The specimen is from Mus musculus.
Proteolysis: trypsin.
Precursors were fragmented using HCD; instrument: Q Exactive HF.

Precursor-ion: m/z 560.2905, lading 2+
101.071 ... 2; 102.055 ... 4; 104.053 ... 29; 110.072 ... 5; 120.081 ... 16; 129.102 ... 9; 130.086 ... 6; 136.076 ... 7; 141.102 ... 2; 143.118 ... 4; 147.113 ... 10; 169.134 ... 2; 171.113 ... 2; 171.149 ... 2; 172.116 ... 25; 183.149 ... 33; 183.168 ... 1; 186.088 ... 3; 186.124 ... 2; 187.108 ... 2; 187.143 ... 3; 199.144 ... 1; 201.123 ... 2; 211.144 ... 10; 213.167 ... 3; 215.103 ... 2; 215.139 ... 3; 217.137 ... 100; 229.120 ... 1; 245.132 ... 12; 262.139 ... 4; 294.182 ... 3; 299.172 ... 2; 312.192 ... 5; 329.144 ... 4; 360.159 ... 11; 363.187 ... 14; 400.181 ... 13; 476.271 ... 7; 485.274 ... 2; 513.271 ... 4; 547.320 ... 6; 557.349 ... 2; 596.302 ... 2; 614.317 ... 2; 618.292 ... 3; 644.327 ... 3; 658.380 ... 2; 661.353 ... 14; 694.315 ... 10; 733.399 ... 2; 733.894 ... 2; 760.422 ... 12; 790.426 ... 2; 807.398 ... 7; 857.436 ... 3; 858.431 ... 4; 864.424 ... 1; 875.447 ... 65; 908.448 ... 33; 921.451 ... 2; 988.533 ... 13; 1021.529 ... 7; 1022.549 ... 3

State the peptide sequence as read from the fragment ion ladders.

Precursor: m/z 560.2905; charge: 2+; neutral mass: 1118.566 Da.

y series read C-terminus first; origin at water plus a proton (19.018):
y1 147.113: +128.095 = K
y2 262.139: +115.026 = D
y3 363.187: +101.048 = T
y4 476.271: +113.084 = L/I
y6 661.353: +185.082 = a gap that fits A + N, or G + Q (order open)
y7 760.422: +99.069 = V
y8 875.447: +115.025 = D
y9 988.533: +113.086 = L/I
Delta (MH+ - last y): 131.04 = M

b series read N-terminus first; origin at a proton (1.007):
b2 245.132: +244.125 = a gap that fits F + P, or L/I + M (order open)
b3 360.159: +115.027 = D
b 858.431: +498.272 = an unassigned stretch
Subtracting water and the last b ion from MH+: 243.13 = a gap that fits D + K, or R + S (order open)

The steps fix MLDV[gap 185.082]LTDK, where a mass stands for residues that they leave open. L stands for leucine or isoleucine, which have the same mass.

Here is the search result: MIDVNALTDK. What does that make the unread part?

NA accounts for the 185.082 gap (calc. 185.080).
Its calculated mass is 1118.564 Da, and the precursor gives 1118.566.

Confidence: 99%
Annotation: [(104.053, "immonium M"), (129.102, "y1-H2O"), (130.086, "y1-NH3"), (147.113, "y1"), (186.088, "internal NA"), (187.108, "internal DV-CO"), (187.143, "internal LT-CO"), (201.123, "internal ID-CO"), (215.103, "internal DV"), (215.139, "internal LT"), (217.137, "a2"), (229.120, "internal ID"), (245.132, "b2"), (262.139, "y2"), (299.172, "internal NAL"), (329.144, "internal DVN"), (360.159, "b3"), (363.187, "y3"), (400.181, "internal DVNA"), (476.271, "y4"), (644.327, "y6-NH3"), (661.353, "y6"), (760.422, "y7"), (857.436, "y8-H2O"), (858.431, "b8"), (875.447, "y8"), (988.533, "y9")]